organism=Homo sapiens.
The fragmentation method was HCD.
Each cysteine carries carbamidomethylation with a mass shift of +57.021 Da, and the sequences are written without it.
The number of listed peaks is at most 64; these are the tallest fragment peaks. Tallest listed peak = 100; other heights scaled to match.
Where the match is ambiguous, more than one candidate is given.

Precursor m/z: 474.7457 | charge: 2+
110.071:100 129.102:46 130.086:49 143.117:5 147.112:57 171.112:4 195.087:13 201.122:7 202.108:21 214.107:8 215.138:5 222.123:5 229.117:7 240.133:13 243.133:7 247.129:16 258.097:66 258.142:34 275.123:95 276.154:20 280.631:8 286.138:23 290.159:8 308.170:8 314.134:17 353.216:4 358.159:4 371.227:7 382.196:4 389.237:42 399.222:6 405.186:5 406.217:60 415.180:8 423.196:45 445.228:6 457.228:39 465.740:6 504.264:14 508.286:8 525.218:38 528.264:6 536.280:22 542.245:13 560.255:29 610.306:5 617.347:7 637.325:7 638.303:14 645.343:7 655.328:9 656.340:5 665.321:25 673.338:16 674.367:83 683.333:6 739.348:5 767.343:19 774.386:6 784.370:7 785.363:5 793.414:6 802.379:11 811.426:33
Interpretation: HHGIDLEK [near certain]
Theoretical neutral mass: 947.4825 Da | Precursor error: -5.9 ppm | Share of listed intensity explained: 73% | Bonds covered: 7 of 7 | Neutral mass: 947.477 Da | Order taken from the database: none
Ion assignments:
110.071 immonium H
129.102 y1-H2O
130.086 y1-NH3
143.117 internal-GI-CO
147.112 y1
171.112 internal-GI
195.087 internal-HG
201.122 internal-ID-CO
215.138 internal-LE-CO
229.117 internal-ID
243.133 internal-LE
247.129 a2
258.142 y2-H2O
275.123 b2
276.154 y2
280.631 b5 2+
286.138 internal-GID
308.170 internal-HGI
314.134 b3-H2O
358.159 internal-DLE
371.227 y3-H2O
389.237 y3
399.222 internal-GIDL
406.217 y7 2+
423.196 internal-HGID
445.228 b4
465.740 precursor-H2O 2+
504.264 y4
542.245 b5-H2O
560.255 b5
617.347 y5
645.343 a6
655.328 b6-H2O
673.338 b6
674.367 y6
774.386 a7
784.370 b7-H2O
793.414 y7-H2O
802.379 b7
811.426 y7